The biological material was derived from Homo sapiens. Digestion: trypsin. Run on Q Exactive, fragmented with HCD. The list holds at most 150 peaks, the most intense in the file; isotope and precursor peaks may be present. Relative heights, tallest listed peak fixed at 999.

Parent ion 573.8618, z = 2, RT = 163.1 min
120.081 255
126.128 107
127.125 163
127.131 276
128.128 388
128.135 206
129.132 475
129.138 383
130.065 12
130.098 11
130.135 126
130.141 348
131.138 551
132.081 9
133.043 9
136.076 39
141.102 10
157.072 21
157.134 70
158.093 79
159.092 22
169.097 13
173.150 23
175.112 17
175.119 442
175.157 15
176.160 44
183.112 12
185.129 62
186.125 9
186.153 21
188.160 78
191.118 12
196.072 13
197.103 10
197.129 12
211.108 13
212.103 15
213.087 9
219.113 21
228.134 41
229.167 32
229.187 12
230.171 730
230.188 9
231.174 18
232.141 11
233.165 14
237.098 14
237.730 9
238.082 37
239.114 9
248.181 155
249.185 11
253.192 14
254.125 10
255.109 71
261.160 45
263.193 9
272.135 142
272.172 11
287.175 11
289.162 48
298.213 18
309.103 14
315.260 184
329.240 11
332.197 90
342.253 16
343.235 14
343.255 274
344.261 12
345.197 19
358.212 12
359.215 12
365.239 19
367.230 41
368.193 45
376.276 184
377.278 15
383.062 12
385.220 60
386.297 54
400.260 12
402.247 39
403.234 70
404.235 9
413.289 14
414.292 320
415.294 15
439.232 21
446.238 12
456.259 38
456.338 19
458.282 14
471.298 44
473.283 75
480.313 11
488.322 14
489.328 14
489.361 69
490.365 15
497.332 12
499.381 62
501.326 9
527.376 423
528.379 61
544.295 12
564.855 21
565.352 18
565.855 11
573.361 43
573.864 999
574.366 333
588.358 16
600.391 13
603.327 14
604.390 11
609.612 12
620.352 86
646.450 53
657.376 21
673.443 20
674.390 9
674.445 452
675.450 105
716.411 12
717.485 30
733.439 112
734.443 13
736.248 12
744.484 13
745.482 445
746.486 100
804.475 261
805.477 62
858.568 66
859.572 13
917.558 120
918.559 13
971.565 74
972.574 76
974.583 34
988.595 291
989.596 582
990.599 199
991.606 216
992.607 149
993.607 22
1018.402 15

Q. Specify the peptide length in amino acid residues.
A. Length: 8 residues.

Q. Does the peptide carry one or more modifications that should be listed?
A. Yes, list a TMT 6/10/11-plex tag on the N-terminus.

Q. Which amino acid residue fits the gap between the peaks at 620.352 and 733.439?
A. Gap of 113.087 observed, consistent with residue mass 113.084 for leucine or isoleucine (L/I).

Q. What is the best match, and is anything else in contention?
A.
#1 (+229.16)-LALFALNR (prob. 99%)

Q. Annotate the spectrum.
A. 573.864 is parent²⁺, 230.171 is cleaved tag, 131.138 is reporter ion, 129.132 is reporter ion, 674.445 is b4, 745.482 is b5, 175.119 is y1, 527.376 is b3, 128.128 is reporter ion, 129.138 is reporter ion, 130.141 is reporter ion, 574.366 is parent²⁺ isotope, 414.292 is b2, 127.131 is reporter ion, 343.255 is b1, 804.475 is y7, 120.081 is immonium F, 128.135 is reporter ion, 315.260 is a1, 127.125 is reporter ion, 272.135 is y2-NH3, 130.135 is reporter ion, 733.439 is y6, 126.128 is reporter ion, 675.450 is b4 isotope, 746.486 is b5 isotope, 332.197 is int. ALF, 620.352 is y5, 158.093 is y1-NH3, 473.283 is y4, 157.134 is int. AL-CO, 403.234 is int. ALFA, 858.568 is b6, 185.129 is int. AL, 805.477 is y7 isotope, 499.381 is a3, 528.379 is b3 isotope, 385.220 is y3-NH3, 386.297 is a2, 646.450 is a4, 289.162 is y2, 261.160 is int. LF, 228.134 is int. LN, 402.247 is y3, 456.259 is y4-NH3, 717.485 is a5, 219.113 is int. FA, 564.855 is parent-H2O²⁺, 565.352 is parent-H2O²⁺ isotope, 231.174 is cleaved tag isotope, 415.294 is b2 isotope, 603.327 is y5-NH3, 233.165 is int. LF-CO, 734.443 is y6 isotope, 859.572 is b6 isotope, 344.261 is b1 isotope, 191.118 is int. FA-CO, 716.411 is y6-NH3, 446.238 is int. FALN, 565.855 is parent-H2O²⁺ 2nd isotope, 404.235 is int. ALFA isotope

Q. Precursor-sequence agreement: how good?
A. Theory gives m/z 573.8635; the error is then -2.9 ppm.

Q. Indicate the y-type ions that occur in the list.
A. y1, y2, y3, y4, y5, y6 and y7.

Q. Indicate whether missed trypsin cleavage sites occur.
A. Zero.